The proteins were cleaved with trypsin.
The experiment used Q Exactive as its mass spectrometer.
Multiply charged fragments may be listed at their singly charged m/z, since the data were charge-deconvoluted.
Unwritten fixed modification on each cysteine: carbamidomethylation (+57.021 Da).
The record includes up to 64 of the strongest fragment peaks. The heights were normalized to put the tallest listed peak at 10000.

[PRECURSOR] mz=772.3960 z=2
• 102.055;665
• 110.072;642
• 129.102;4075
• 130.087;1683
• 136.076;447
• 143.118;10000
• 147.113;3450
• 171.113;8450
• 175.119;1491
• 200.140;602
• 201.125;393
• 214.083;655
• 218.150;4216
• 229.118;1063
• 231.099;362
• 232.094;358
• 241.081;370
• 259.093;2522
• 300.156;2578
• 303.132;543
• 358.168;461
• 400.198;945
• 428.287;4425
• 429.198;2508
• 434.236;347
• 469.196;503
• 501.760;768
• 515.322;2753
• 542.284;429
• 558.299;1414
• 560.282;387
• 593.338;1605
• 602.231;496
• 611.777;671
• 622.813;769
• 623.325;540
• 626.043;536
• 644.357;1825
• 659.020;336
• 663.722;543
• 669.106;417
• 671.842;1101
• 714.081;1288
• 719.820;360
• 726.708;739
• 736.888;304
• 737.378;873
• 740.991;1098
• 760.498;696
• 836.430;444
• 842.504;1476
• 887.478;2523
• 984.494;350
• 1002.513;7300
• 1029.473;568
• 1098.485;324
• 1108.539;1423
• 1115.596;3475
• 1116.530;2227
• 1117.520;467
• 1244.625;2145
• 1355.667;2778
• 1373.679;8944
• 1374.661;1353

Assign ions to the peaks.
ion	m/z
y1	147.113
y2	218.150
y4	428.287
y5	515.322
y6	644.357
y8	887.478
y9	1002.513
y9²⁺	501.760
y10	1115.596
y10²⁺	558.299
y11	1244.625
y12	1373.679
y13²⁺	736.888
b2	171.113
b3	300.156
b4	429.198
b5	542.284
b9	1029.473
y1-H2O	129.102
y1-NH3	130.087
y2-H2O	200.140
y2-NH3	201.125
y9-H2O	984.494
y12-H2O	1355.667
b10-H2O	1098.485
a2	143.118
internal-VE	229.118
internal-EE-CO	231.099
internal-EE-H2O	241.081
internal-EE	259.093
immonium E	102.055

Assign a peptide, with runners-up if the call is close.
AVEELDDKESPLAK, confident, 99%

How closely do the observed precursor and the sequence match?
Calc. m/z 772.3961, error -0.2 ppm.